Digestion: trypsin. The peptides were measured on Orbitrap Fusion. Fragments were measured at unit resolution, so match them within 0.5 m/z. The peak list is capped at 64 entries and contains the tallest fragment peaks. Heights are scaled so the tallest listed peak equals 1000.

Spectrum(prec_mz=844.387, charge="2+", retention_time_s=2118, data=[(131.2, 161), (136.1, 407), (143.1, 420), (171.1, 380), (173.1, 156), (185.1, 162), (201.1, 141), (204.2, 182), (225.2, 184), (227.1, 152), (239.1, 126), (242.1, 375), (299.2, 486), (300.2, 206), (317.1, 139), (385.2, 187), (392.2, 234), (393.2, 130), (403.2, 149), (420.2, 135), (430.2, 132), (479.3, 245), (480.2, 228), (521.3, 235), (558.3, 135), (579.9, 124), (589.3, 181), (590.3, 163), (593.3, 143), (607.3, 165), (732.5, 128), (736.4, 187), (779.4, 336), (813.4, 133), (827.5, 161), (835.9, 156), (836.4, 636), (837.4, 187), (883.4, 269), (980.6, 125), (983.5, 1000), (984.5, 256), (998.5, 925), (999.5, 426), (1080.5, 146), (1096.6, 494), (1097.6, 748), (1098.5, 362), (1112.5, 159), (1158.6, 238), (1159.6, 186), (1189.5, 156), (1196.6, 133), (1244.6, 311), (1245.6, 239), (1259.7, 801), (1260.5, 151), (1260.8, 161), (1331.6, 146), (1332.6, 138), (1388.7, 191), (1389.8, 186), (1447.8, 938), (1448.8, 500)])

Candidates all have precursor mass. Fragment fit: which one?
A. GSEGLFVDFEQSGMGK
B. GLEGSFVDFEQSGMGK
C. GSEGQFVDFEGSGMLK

B.

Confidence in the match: 99%
Fragment annotation: a2 (143.1), b2 (171.1), y2 (204.2), b3 (300.2), y4 (392.2), y5 (479.3), y6-H2O (589.3), y6 (607.3), y7 (736.4), y8 (883.4), y9 (998.5), y9 isotope (999.5), y10-NH3 (1080.5), y10 (1097.6), y10 isotope (1098.5), y11 (1244.6), y11 isotope (1245.6), y12 (1331.6), y12 isotope (1332.6), y13 (1388.7), y13 isotope (1389.8)